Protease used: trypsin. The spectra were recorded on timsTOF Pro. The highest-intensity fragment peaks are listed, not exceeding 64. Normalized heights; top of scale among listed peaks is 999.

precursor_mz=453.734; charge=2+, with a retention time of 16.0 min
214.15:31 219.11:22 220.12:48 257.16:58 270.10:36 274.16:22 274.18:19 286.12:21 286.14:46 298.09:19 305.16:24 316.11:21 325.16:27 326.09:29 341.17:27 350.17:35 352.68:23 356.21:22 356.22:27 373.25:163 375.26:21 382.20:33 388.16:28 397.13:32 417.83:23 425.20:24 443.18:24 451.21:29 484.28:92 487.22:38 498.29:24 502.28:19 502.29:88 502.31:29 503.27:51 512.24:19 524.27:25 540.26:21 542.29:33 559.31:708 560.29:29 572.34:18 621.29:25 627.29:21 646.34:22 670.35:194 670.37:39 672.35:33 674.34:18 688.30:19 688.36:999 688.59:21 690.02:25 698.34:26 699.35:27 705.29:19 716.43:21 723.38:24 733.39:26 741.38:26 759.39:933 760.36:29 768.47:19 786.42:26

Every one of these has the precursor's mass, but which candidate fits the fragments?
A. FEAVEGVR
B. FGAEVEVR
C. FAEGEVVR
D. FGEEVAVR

C, i.e. FAEGEVVR. b and y ions that find a matching peak: 2 for A, 2 for B, 6 for C and 1 for D.

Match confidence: very high
Annotated peaks: y3 = 373.25, y4 = 502.29, y5 = 559.31, y6 = 688.36, y7 = 759.39, b2 = 219.11, y2-NH3 = 257.16, y4-H2O = 484.28, y5-NH3 = 542.29, y6-H2O = 670.35, y7-H2O = 741.38, GEV internal = 286.14